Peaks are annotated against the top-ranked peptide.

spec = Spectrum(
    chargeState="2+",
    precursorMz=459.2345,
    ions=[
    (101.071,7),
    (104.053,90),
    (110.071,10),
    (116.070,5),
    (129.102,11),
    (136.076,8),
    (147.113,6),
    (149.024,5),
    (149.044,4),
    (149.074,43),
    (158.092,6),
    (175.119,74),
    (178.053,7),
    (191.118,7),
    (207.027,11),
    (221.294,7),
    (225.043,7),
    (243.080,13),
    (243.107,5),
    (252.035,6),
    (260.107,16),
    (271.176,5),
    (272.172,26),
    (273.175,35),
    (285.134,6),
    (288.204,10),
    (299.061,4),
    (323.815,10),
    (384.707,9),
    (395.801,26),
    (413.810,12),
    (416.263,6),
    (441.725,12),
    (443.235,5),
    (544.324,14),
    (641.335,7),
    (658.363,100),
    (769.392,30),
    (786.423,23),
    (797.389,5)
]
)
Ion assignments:
m/z 101.071: imm. Q
m/z 104.053: imm. M
m/z 158.092: y1-17
m/z 175.119: y1
m/z 243.080: b2-17
m/z 243.107: QN internal
m/z 260.107: b2
m/z 271.176: y2-17
m/z 288.204: y2
m/z 416.263: y3
m/z 544.324: y4
m/z 641.335: y5-17
m/z 658.363: y5
m/z 769.392: y6-17
m/z 786.423: y6
Top hit: MQNQQIR (confident)
Modified residues: none
Elemental formula: C36H64N14O12S
Theoretical neutral mass: 916.4549 Da
Share of listed intensity explained: 59%
Residues the ladder does not order: none

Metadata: Protease: trypsin. The data come from Orbitrap Fusion. These are deconvoluted peaks, so an ion of higher charge, the precursor included, can appear at its 1+ m/z.